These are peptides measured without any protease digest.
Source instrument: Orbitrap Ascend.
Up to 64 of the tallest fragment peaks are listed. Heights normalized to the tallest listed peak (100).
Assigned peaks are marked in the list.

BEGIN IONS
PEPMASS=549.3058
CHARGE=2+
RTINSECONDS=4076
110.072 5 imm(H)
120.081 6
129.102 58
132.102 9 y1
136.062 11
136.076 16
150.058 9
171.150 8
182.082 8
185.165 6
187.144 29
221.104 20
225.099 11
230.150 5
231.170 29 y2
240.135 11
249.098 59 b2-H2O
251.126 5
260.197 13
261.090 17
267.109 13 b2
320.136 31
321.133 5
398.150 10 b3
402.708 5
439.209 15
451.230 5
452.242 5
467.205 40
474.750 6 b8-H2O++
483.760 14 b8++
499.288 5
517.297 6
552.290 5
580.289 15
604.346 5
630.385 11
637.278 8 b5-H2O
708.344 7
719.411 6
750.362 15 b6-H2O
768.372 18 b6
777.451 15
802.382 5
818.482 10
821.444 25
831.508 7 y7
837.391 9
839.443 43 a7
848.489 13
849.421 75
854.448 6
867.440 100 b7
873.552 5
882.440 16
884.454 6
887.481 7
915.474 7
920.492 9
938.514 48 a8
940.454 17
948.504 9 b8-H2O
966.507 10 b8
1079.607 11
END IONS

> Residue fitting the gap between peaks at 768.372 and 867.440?
Taking the difference yields 99.068, in agreement with valine (V), residue mass 99.068.

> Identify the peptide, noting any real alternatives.
EHMKEIVVL 99%

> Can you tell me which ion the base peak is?
The peak at m/z 867.440 comes from b7, that is, the first 7 residues (EHMKEIV), charge 1+.

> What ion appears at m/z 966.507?
What appears at m/z 966.507 is b8, namely the first 8 residues (EHMKEIVV), charge 1+.